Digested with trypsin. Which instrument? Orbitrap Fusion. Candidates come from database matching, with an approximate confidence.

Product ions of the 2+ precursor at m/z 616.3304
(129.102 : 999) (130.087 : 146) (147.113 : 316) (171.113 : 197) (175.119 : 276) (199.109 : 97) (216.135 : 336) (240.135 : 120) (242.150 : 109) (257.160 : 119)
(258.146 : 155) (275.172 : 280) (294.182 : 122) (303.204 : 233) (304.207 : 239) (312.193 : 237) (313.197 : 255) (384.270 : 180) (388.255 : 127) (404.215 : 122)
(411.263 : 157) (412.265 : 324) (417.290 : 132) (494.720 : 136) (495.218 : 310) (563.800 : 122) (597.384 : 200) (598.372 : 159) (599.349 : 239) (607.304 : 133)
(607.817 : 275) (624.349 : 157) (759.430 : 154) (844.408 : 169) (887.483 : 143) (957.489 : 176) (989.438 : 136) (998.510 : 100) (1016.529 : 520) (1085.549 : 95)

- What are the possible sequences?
  #1 SKEQEELLQK | 99%

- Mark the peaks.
  147.113 → y1 +K
275.172 → y2 +Q
388.255 → y3 +L
759.430 → y6 +EEL
887.483 → y7 +Q
1016.529 → y8 +E
216.135 → b2 +SK
844.408 → b7
957.489 → b8 +L
1085.549 → b9 +Q
129.102 → y1-H2O
130.087 → y1-NH3
257.160 → y2-H2O
258.146 → y2-NH3
998.510 → y8-H2O
199.109 → b2-NH3
607.817 → prec-NH3++

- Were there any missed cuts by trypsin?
  After K2; 1 in total.

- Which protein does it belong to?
  Oxidized low-density lipoprotein receptor 1 (Olr1, Q9EQ09), residues 116 to 125.

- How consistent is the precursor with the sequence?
  Calculated m/z: 616.3301; error: +0.5 ppm.